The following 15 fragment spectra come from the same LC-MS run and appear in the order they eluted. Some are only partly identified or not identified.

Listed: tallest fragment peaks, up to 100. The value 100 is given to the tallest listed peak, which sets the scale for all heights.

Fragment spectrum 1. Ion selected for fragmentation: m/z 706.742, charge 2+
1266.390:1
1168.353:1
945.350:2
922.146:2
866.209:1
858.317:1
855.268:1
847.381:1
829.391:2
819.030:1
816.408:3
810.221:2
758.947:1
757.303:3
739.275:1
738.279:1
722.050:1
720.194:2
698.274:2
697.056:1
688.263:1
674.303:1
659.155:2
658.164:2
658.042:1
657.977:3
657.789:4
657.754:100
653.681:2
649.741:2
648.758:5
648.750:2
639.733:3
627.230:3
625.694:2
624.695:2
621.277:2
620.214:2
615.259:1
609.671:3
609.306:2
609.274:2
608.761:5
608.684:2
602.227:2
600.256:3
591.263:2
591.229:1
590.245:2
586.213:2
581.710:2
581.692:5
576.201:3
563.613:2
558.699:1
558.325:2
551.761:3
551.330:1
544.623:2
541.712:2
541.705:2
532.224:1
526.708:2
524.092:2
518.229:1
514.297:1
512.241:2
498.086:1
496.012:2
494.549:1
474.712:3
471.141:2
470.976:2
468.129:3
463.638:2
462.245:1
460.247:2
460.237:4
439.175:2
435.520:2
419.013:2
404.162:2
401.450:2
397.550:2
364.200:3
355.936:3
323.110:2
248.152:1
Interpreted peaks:
657.754	precursor-H3PO4²⁺
460.237	y4
468.129	b3
627.230	y5
541.712	y10²⁺
624.695	b11-H2O²⁺
945.350	y9
858.317	y8
855.268	b8-H3PO4
1266.390	b11
688.263	b7-H3PO4
847.381	y9-H3PO4
Peptide: YS(+79.97)HSGSSS(+79.97)PDTK
Estimated confidence: 75%
Observed mass: 1411.469 Da

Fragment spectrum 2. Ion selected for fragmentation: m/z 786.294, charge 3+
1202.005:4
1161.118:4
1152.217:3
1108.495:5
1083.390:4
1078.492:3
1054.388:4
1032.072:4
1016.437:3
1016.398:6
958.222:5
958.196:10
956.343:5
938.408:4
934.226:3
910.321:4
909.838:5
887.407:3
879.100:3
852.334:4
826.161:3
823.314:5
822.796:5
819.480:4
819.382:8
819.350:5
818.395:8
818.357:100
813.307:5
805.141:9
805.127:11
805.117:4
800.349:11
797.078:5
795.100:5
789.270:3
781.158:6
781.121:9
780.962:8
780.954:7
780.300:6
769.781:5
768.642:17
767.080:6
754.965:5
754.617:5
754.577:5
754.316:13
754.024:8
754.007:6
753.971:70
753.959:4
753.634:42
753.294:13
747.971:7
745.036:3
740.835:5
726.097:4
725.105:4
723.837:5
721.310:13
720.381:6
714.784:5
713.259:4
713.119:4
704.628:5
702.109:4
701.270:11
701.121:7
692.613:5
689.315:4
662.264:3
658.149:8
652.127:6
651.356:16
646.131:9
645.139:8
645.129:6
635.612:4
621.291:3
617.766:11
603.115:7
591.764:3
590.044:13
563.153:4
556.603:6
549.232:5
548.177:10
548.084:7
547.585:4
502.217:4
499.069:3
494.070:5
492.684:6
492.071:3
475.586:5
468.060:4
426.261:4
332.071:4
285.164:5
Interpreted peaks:
753.971	precursor-H3PO4³⁺ M+1
753.634	precursor-H3PO4³⁺
701.270	y12²⁺
617.766	y11²⁺
909.838	y17²⁺
956.343	b9
285.164	b2
823.314	b8-H2O
713.259	b6
Peptide: RQSS(+79.97)SSAGDS(+79.97)DGEREDSAAER
Estimated confidence: 45%
Other candidates: RQS(+79.97)SSSAGDS(+79.97)DGEREDSAAER [30%]; RQSSSS(+79.97)AGDS(+79.97)DGEREDSAAER [5%]; RQSSS(+79.97)SAGDS(+79.97)DGEREDSAAER [5%]
The site of the modification is ambiguous.
Observed mass: 2355.860 Da

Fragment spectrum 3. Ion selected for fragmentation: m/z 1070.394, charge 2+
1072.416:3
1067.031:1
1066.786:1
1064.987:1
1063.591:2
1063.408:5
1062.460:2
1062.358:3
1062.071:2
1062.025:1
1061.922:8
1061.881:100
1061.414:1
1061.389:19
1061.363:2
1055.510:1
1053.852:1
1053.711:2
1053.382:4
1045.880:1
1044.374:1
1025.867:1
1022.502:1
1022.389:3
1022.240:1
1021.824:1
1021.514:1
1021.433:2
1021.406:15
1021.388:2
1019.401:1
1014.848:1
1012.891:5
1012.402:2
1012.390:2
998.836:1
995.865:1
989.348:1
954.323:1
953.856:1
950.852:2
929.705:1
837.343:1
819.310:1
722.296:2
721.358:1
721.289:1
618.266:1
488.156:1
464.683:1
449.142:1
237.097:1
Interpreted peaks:
1061.881	precursor-NH3²⁺
1061.389	precursor-H2O²⁺
1021.406	precursor-H3PO4²⁺
721.289	y6
837.343	y14²⁺
819.310	y7-NH3
Peptide: QNGS(+79.97)NDSDRYSDNEEDSK
Estimated confidence: 15%
Other candidates: QNGSNDSDRY(+79.97)SDNEEDSK [15%]; QNGSNDSDRYS(+79.97)DNEEDSK [15%]; QNGSNDS(+79.97)DRYSDNEEDSK [10%]
The site of the modification is ambiguous.
Observed mass: 2138.773 Da

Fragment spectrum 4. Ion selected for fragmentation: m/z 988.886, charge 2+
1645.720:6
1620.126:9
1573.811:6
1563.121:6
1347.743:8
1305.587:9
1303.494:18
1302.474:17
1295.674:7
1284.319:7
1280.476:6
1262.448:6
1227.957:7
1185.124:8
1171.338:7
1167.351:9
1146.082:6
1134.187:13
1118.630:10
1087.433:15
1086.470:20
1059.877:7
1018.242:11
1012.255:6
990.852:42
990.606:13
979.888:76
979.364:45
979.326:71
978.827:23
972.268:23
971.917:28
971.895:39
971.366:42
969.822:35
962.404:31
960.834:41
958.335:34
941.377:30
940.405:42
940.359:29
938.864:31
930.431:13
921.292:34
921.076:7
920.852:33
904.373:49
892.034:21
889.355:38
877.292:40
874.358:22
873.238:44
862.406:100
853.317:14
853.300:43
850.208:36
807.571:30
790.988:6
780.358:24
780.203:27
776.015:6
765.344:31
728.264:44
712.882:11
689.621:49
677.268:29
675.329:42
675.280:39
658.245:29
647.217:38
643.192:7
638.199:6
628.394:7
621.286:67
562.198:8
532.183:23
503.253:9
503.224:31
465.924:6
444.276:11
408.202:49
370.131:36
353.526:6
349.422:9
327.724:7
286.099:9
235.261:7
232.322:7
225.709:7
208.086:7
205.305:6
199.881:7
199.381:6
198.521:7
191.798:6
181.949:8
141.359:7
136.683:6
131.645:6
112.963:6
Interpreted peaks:
862.406	y9
979.888	precursor-H2O²⁺
621.286	y6
675.280	b6
765.344	y8
658.245	b6-NH3
1302.474	y13
562.198	b5
Peptide: GDC(+57.02)QTLS(+79.97)EGSPGSSQSGSR
Estimated confidence: 50%
Other candidates: GDC(+57.02)QTLSEGS(+79.97)PGSSQSGSR [40%]
The site of the modification is ambiguous.
Observed mass: 1975.757 Da

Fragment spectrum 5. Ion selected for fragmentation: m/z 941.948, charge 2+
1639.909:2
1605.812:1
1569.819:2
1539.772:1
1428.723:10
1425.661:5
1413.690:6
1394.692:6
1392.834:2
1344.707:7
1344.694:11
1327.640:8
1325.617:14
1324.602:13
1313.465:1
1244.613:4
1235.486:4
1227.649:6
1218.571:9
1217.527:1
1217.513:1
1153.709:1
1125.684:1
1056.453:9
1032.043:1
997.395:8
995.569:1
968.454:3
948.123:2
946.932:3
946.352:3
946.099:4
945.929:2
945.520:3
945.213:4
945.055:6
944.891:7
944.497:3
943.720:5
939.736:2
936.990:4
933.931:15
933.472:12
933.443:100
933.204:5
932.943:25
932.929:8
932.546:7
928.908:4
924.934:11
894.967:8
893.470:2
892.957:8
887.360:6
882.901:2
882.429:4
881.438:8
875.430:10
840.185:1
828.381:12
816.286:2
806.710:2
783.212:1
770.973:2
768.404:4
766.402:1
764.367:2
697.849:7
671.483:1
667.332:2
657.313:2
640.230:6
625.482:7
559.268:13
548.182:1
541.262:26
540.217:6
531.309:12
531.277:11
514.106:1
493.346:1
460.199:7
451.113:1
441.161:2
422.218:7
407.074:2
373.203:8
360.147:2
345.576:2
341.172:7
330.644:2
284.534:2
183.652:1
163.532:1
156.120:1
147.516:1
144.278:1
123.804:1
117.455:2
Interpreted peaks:
933.443	precursor-NH3²⁺
541.262	b5-H2O
932.943	precursor-H2O²⁺
1324.602	y12
559.268	b5
531.277	a5
1428.723	y14-H3PO4
892.957	precursor-H3PO4²⁺
373.203	y3
540.217	y4
1425.661	y13
1244.613	b12
968.454	y8
Peptide: EVQTTPSTASNKVS(+79.97)PEK
Estimated confidence: 85%
Modifications: phosphorylation on S14
Bonds covered: 6 of 16
Observed mass: 1881.881 Da

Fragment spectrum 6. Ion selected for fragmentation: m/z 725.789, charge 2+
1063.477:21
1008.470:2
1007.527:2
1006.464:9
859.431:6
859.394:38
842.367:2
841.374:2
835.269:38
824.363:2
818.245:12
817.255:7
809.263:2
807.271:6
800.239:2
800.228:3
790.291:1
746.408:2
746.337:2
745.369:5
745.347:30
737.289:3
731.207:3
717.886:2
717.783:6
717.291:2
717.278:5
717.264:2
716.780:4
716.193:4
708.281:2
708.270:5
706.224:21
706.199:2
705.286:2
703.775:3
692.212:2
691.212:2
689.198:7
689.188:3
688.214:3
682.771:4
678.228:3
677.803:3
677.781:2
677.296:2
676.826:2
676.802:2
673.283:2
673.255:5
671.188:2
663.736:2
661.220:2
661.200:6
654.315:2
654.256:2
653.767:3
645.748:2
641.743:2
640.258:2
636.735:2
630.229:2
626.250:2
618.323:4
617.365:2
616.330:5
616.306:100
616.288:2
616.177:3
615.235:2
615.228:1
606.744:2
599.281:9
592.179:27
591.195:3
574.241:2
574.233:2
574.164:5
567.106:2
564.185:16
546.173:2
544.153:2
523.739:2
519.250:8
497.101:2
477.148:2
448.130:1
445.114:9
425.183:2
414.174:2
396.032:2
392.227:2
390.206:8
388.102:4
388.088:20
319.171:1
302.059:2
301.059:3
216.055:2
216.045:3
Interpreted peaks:
616.306	y5
859.394	y7
835.269	b7
745.347	y6
592.179	b5
706.224	b6
1063.477	y9
388.088	b3
564.185	a5
818.245	b7-NH3
445.114	b4
1006.464	y8
599.281	y5-NH3
519.250	y4
390.206	y3
689.198	b6-NH3
817.255	b7-H2O
807.271	a7
717.783	precursor-NH3²⁺ M+1
673.255	y11-H2O²⁺
574.164	b5-H2O
717.278	precursor-NH3²⁺
716.780	precursor-H2O²⁺
216.045	imm(Y(ph))
678.228	a6
653.767	y10²⁺
688.214	b6-H2O
301.059	GY(+79.97) internal
842.367	y7-NH3
841.374	y7-H2O
523.739	y9-NH3²⁺
676.802	precursor-H3PO4²⁺
448.130	Y(+79.97)GF internal
Peptide: SGY(+79.97)GFNEPEQSR
Estimated confidence: 99%
Modifications: phosphorylation on Y3
Bonds covered: 8 of 11
Observed mass: 1449.563 Da

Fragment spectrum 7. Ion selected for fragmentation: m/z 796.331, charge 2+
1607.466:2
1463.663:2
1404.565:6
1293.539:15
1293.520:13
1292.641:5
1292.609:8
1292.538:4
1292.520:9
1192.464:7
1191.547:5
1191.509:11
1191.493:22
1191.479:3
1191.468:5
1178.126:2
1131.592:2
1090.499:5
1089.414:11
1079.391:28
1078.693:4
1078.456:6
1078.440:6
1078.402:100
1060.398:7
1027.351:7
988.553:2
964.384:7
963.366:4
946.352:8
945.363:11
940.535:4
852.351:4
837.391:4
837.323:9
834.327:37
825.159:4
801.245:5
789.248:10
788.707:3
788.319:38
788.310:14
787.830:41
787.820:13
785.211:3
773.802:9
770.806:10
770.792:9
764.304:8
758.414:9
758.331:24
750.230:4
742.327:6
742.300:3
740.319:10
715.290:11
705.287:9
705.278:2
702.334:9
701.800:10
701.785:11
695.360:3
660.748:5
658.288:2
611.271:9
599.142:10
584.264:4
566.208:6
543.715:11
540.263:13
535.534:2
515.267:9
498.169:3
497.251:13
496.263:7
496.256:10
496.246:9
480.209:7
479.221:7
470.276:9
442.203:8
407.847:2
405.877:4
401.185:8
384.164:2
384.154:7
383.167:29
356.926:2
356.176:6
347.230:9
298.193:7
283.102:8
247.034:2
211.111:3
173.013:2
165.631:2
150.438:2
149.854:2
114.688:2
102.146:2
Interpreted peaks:
1078.402	y8
834.327	y6
383.167	b4-H2O
758.331	b7
787.820	precursor-NH3²⁺
945.363	y7-H2O
701.785	y11-H2O²⁺
740.319	b7-H2O
496.256	b5-H2O
347.230	y3
705.287	y5
611.271	b6-H2O
283.102	b3-NH3
946.352	y7-NH3
401.185	b4
1060.398	y8-H2O
384.154	b4-NH3
963.366	y7
1292.538	y10
1191.479	y9
Peptide: GNQTIDEEY(+79.97)DSIK
Estimated confidence: 99%
Modifications: phosphorylation on Y9
Bonds covered: 7 of 12
Observed mass: 1590.647 Da

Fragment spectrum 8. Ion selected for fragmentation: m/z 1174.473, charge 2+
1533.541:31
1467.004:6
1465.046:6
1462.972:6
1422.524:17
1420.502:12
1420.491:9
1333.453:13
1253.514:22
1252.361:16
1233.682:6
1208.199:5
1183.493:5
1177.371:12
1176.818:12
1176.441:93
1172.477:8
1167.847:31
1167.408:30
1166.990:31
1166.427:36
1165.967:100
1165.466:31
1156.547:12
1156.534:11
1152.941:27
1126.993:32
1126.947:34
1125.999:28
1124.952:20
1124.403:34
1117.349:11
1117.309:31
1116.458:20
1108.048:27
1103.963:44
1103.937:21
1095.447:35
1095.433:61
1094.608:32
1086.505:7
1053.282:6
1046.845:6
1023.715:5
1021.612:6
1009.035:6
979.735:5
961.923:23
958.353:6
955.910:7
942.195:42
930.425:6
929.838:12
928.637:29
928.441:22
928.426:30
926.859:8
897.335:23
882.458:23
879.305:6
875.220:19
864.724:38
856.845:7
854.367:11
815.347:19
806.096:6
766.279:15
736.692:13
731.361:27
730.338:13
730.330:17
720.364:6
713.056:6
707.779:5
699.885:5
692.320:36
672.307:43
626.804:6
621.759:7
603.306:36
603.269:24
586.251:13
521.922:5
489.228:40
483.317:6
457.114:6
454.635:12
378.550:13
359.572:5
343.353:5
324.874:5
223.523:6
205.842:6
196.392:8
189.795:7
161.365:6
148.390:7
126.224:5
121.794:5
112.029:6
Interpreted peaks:
1165.967	precursor-NH3²⁺
1095.433	b10
489.228	b5
1165.466	precursor-H2O²⁺
603.269	b6
897.335	y7
928.441	b9
1253.514	b12
815.347	b8
730.338	y6
586.251	b6-NH3
1420.502	y12
Peptide: SLSNSNPDIS(+79.97)GTPTS(+79.97)PDDEVR
Estimated confidence: 50%
Other candidates: SLSNSNPDISGT(+79.97)PTS(+79.97)PDDEVR [40%]
The site of the modification is ambiguous.
Observed mass: 2346.931 Da

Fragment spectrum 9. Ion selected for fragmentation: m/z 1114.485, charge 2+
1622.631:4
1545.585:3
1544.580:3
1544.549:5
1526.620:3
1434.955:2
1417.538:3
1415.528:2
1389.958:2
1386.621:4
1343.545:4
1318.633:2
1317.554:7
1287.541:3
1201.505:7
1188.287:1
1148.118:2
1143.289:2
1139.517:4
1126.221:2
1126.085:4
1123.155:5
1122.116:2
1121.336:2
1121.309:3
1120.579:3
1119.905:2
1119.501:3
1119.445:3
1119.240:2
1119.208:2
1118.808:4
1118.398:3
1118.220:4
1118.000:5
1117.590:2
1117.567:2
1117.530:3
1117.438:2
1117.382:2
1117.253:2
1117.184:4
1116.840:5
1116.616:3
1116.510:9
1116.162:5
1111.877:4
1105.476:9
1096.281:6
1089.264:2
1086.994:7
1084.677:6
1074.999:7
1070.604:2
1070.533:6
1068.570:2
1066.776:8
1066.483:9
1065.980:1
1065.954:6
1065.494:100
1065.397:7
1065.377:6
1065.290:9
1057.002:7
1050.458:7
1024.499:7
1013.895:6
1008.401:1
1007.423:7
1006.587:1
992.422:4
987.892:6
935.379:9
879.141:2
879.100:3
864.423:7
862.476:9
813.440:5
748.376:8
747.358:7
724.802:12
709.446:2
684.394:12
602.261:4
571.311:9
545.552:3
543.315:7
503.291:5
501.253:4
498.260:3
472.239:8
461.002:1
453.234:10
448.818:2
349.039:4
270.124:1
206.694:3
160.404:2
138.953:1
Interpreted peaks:
1065.494	precursor-H3PO4²⁺
684.394	b6
1105.476	precursor-H2O²⁺
571.311	b5
472.239	b4
1007.423	y16²⁺
543.315	a5
747.358	y6
1317.554	y11-H3PO4
1070.533	b9
503.291	y4
813.440	b7
1545.585	y12 M+1
1544.580	y12
1415.528	y11
Peptide: TIQEVLEEQS(+79.97)EDEDREAK
Estimated confidence: 90%
Modifications: phosphorylation on S10
Bonds covered: 8 of 17
Observed mass: 2226.955 Da

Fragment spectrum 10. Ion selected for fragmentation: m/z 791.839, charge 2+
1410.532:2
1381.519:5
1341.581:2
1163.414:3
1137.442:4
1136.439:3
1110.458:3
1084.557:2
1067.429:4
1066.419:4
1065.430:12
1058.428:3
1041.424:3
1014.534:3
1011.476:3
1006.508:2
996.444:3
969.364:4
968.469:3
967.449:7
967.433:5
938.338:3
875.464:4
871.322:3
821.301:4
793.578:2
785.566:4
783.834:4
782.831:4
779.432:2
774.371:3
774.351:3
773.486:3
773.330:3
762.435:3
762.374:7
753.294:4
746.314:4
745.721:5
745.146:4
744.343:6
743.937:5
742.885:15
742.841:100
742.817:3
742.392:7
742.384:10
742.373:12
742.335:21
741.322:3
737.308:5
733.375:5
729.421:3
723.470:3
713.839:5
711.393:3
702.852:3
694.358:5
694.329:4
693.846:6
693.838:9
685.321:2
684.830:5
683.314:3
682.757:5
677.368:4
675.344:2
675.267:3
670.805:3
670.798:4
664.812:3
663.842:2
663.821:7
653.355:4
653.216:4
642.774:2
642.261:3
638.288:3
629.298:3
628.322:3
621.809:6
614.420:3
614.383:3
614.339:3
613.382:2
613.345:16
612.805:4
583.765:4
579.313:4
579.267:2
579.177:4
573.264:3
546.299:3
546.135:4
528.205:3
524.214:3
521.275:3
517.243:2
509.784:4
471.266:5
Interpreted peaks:
742.841	precursor-H3PO4²⁺
762.374	y7
663.821	y12-H3PO4²⁺
875.464	y8
821.301	b7
782.831	precursor-H2O²⁺
1137.442	b10 M+1
741.322	y13²⁺
1136.439	b10
546.299	y5
629.298	y11²⁺
675.344	y6
1006.508	y9
Peptide: TGS(+79.97)HNMLSEVANSR
Estimated confidence: 90%
Other candidates: T(+79.97)GSHNMLSEVANSR [10%]
The site of the modification is ambiguous.
Modifications: phosphorylation on S3
Bonds covered: 8 of 13
Observed mass: 1581.663 Da

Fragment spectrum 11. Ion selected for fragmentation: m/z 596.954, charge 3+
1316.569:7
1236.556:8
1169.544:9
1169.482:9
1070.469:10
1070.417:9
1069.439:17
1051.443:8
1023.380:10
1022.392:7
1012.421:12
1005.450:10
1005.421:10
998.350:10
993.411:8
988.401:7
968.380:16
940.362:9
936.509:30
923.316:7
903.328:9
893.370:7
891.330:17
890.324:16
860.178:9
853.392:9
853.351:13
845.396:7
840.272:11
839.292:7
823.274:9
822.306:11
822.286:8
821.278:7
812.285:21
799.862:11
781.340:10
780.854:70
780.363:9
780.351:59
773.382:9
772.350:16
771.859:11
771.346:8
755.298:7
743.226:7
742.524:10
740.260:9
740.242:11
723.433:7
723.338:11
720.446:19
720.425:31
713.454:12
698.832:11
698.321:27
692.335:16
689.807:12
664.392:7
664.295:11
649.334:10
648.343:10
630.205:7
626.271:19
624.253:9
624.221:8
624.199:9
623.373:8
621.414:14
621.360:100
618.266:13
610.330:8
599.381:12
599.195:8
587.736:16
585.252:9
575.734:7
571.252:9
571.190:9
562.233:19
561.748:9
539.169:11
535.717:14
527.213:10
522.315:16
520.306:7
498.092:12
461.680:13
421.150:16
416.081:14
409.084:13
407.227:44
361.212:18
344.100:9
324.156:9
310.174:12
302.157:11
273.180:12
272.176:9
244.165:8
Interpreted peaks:
621.360	y5
780.854	y13²⁺ M+1
780.351	y13²⁺
407.227	y3
720.425	y6
936.509	y8
626.271	b11-H2O²⁺
1069.439	b9
968.380	b8
853.351	b7
310.174	b3-NH3
324.156	PPE internal
771.346	y13-H2O²⁺
244.165	y2
610.330	b6
1236.556	y10
520.306	y4
743.226	PEGY(+79.97)DT internal
575.734	b10-H2O²⁺
Peptide: TKPPEGY(+79.97)DTVTLYPK
Estimated confidence: 99%
Modifications: phosphorylation on Y7
Bonds covered: 10 of 14
Observed mass: 1787.840 Da

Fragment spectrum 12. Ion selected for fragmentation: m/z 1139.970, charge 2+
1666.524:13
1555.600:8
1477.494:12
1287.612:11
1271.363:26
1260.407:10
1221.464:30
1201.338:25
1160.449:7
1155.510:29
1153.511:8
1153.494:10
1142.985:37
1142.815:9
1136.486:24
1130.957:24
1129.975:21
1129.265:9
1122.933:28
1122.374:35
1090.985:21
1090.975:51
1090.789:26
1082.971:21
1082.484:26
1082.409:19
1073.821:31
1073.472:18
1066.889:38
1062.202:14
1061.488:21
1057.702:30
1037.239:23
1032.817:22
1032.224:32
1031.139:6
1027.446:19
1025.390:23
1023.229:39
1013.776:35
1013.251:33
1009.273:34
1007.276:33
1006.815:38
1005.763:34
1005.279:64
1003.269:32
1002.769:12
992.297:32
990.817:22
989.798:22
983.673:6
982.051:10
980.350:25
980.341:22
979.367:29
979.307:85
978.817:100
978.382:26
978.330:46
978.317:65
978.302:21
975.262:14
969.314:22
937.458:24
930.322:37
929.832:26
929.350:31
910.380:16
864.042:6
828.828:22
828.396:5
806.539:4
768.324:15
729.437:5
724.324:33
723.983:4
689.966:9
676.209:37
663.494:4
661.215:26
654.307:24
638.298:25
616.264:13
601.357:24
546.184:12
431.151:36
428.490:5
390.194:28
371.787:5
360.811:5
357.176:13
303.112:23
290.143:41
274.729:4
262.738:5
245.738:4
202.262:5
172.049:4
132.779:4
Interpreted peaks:
724.324	y6
654.307	b6-H3PO4
1130.957	precursor-H2O²⁺
1136.486	y10-NH3
1025.390	b9
1090.985	precursor-H3PO4²⁺
357.176	b3
1555.600	b14
1153.511	y10
Peptide: ELNS(+79.97)EVGSETESNVDSEFAR
Estimated confidence: 70%
Other candidates: ELNSEVGS(+79.97)ETESNVDSEFAR [10%]; ELNSEVGSET(+79.97)ESNVDSEFAR [5%]
The site of the modification is ambiguous.
Observed mass: 2277.925 Da

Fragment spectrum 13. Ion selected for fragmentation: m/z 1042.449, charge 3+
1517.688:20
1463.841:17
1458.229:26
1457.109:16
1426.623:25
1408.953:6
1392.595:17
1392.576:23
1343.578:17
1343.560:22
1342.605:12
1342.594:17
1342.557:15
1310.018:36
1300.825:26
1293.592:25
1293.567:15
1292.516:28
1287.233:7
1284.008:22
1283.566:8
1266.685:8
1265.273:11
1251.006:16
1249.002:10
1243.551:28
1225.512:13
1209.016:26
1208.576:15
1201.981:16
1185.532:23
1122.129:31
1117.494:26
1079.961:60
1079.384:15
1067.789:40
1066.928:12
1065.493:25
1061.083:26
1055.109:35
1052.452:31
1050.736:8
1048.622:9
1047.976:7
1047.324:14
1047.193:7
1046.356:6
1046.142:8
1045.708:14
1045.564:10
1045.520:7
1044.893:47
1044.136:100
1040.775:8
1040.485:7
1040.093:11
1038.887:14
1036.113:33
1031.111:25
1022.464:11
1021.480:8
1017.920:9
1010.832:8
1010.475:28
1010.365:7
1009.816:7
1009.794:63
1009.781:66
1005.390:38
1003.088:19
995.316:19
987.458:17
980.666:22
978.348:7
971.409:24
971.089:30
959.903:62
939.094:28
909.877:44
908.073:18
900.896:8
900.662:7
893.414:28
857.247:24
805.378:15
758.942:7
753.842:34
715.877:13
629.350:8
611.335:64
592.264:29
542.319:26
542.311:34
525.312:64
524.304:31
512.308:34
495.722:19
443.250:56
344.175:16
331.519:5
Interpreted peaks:
611.335	b6-H2O
1009.794	precursor-H3PO4³⁺
443.250	b4
524.304	b5-H2O
1292.516	y23²⁺
542.319	b5
1185.532	b22²⁺
1284.008	y23-NH3²⁺
1342.594	y25-H3PO4²⁺
1249.002	y22²⁺
629.350	b6
Peptide: TLEVVSPSQSVTGSAGHTPYY(+79.97)QS(+79.97)PTDEK
Estimated confidence: 10%
Other candidates: TLEVVSPS(+79.97)QSVTGSAGHTPYYQS(+79.97)PTDEK [10%]; TLEVVSPSQS(+79.97)VTGSAGHTPYYQS(+79.97)PTDEK [10%]; TLEVVSPSQSVTGSAGHT(+79.97)PYYQS(+79.97)PTDEK [5%]
The site of the modification is ambiguous.
Observed mass: 3124.325 Da

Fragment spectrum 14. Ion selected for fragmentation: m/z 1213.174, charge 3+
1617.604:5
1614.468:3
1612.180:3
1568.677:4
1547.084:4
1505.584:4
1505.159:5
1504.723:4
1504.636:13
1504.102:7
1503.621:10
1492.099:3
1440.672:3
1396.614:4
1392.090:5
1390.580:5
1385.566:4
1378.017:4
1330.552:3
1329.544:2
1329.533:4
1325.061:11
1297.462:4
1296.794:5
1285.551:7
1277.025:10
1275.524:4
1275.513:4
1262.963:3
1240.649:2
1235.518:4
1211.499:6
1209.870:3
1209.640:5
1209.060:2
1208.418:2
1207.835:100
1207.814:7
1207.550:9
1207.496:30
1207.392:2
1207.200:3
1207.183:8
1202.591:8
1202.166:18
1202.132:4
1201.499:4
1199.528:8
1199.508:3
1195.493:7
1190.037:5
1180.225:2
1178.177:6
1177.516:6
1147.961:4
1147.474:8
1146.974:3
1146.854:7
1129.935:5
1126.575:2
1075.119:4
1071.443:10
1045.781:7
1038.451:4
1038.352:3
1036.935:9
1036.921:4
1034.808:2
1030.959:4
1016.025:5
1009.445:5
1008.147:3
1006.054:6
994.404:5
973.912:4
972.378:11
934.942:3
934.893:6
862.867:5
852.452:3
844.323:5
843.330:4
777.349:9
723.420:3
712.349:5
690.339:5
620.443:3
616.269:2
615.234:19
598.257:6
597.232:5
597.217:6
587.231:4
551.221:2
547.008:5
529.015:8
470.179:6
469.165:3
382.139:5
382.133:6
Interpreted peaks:
1207.835	precursor-NH3³⁺ M+1
1207.496	precursor-NH3³⁺
615.234	b7-NH3
972.378	b10-NH3
1325.061	y25²⁺
1071.443	b11-NH3
1503.621	y28²⁺
1036.935	y20²⁺
1207.183	precursor-H2O³⁺
1211.499	y23²⁺
934.893	y18²⁺
862.867	y16²⁺
843.330	b9-NH3
1275.524	y24²⁺
1385.566	b14-NH3
1199.508	b12-NH3
723.420	y7
852.452	y8
1146.974	y22²⁺
Peptide: QGSGSSQPMEVQEGYGFGSGDDPY(+79.97)SSAEPHVSGVK
Estimated confidence: 55%
Other candidates: QGSGSSQPMEVQEGYGFGSGDDPYSS(+79.97)AEPHVSGVK [20%]; QGSGSSQPMEVQEGYGFGSGDDPYS(+79.97)SAEPHVSGVK [15%]
The site of the modification is ambiguous.
Observed mass: 3636.500 Da

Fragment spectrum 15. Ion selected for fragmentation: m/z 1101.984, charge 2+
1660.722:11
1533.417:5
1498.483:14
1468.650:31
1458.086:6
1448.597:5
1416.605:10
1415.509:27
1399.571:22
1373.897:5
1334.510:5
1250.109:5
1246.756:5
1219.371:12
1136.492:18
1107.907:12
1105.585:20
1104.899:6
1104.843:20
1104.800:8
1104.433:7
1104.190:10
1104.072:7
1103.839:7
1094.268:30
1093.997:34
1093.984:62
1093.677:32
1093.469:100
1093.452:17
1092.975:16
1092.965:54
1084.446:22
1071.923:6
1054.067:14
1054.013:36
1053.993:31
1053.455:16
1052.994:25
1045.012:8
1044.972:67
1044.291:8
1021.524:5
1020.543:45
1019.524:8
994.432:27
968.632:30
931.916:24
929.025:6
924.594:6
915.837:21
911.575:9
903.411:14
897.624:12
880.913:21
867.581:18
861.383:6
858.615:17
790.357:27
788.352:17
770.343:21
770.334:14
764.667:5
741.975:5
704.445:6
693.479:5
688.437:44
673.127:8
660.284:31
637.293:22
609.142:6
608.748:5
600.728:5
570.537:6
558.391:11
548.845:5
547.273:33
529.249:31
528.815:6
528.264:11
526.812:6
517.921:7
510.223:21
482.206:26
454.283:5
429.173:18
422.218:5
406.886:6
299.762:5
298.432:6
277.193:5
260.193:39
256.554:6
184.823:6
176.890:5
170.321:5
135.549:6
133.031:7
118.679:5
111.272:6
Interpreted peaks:
1093.469	precursor-NH3²⁺
688.437	y6
260.193	y2
660.284	b6
994.432	y17²⁺
1052.994	precursor-H3PO4²⁺
880.913	y16-H3PO4²⁺
788.352	b7
1092.975	precursor-H2O²⁺
1498.483	b13-NH3
770.334	b7-H2O
1019.524	y9
Peptide: QSETVDQNS(+79.97)DSDEMLAILK
Estimated confidence: 55%
Other candidates: QSETVDQNSDS(+79.97)DEMLAILK [20%]; QSET(+79.97)VDQNSDSDEMLAILK [10%]
The site of the modification is ambiguous.
Observed mass: 2201.953 Da

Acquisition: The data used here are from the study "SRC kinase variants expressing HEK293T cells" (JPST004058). Organism of origin: Homo sapiens. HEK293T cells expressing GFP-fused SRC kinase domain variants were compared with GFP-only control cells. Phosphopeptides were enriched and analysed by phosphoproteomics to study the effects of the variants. Sample conditions: strain: HEK293T; material: cell lysate; extract: TiO2 phosphopeptide enrichment. The peptides come from proteins digested with trypsin.